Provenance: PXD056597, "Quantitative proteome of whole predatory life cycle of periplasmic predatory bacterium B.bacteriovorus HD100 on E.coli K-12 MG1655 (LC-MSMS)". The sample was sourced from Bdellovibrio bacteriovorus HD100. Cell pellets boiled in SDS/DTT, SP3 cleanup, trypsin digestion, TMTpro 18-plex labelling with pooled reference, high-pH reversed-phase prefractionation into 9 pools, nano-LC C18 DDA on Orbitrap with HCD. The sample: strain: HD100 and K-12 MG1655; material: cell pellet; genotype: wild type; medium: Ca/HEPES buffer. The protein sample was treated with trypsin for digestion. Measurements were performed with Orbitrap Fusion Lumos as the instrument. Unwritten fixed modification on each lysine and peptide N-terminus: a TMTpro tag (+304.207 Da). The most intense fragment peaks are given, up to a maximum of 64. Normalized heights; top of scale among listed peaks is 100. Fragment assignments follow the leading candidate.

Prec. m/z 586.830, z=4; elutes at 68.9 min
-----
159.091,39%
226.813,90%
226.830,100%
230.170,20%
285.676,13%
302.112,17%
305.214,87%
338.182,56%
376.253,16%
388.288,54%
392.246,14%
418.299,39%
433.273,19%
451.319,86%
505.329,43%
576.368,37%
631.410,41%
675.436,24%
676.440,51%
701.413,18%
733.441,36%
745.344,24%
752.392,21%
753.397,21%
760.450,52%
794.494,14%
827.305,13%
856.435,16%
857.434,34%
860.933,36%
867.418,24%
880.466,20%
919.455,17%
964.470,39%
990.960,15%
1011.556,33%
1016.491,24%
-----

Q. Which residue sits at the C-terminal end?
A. The residue is arginine (R).

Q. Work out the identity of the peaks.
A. tag ion (305.214) | y2 (338.182) | b2 (505.329) | b1 (418.299) | y8 (964.470) | b4 (733.441) | y7 (867.418) | y6 (752.392)

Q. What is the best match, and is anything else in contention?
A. LSLDNTKPDSIVDYR
Posterior probability: 0.99
Lower-ranked matches: none in contention

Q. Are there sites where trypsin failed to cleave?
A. Missed cleavages: none.

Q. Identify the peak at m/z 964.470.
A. The peak at m/z 964.470 is assigned to y8, which represents the last 8 residues (PDSIVDYR), charge 1+.